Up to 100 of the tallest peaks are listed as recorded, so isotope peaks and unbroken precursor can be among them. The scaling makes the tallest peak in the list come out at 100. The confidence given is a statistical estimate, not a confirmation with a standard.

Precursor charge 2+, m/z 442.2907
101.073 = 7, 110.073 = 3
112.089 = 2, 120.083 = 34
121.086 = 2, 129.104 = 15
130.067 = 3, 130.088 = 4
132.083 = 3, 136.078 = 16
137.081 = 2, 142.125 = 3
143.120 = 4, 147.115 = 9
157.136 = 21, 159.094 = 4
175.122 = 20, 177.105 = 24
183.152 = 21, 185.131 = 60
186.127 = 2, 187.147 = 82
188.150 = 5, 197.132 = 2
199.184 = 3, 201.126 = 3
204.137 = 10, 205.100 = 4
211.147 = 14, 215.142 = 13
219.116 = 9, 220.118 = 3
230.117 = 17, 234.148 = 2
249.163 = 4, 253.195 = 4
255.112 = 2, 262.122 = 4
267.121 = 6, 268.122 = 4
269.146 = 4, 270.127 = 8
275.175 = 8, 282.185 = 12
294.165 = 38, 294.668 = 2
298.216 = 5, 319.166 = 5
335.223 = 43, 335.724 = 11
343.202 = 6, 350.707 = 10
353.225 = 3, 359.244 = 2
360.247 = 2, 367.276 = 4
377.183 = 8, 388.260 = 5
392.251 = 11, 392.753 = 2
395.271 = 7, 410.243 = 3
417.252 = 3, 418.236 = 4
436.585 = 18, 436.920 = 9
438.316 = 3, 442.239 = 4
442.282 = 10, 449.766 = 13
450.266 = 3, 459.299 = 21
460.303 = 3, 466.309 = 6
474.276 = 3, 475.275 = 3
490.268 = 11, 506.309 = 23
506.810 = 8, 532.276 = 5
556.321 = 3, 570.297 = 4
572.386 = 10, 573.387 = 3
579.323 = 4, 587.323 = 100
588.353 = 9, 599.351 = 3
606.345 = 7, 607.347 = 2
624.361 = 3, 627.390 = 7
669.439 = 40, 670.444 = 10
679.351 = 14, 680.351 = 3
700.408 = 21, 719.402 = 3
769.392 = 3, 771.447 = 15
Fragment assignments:
147.115	y1 +K
204.137	y2 +G
275.175	y3 +A
388.260	y4 +I
459.299	y5 +A
572.386	y6 +L
669.439	y7 +P
335.223	y7++
215.142	b2 +TI
129.104	y1-H2O
130.088	y1-NH3
186.127	y2-H2O
197.132	b2-H2O
187.147	a2
282.185	int. PLA
466.309	int. PLAIA
188.150	a2 isotope
335.724	y7++ isotope
460.303	y5 isotope
573.387	y6 isotope
670.444	y7 isotope
Possible peptides: {"TIPLAIAGK": "99%"}
Modified residues: none; Calculated monoisotopic mass: 882.5539 Da; Precursor mass error: +14.7 ppm; Intensity explained: 30%; Bond coverage: 7 of 8; Protein: DEAD-box ATP-dependent RNA helicase CshA (cshA, A0A2X0QDV6); Protein positions: 32-40; Precursor neutral mass: 882.567 Da
Likely co-fragmented peptide: IALPLSDR, charge 2, m/z 442.77; its peaks: y1 175.122, b2 185.131, b3 298.216, y3 377.183, b4 395.271, y4 490.268, y5 587.323, y6 700.408, y7 771.447

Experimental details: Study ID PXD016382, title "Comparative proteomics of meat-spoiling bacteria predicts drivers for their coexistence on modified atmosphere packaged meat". Sample conditions: material: bacterial cells; medium: meat simulation medium; time: exponential growth phase. Digestion of the proteins employed trypsin. Precursors were fragmented using HCD; instrument: Q Exactive HF-X.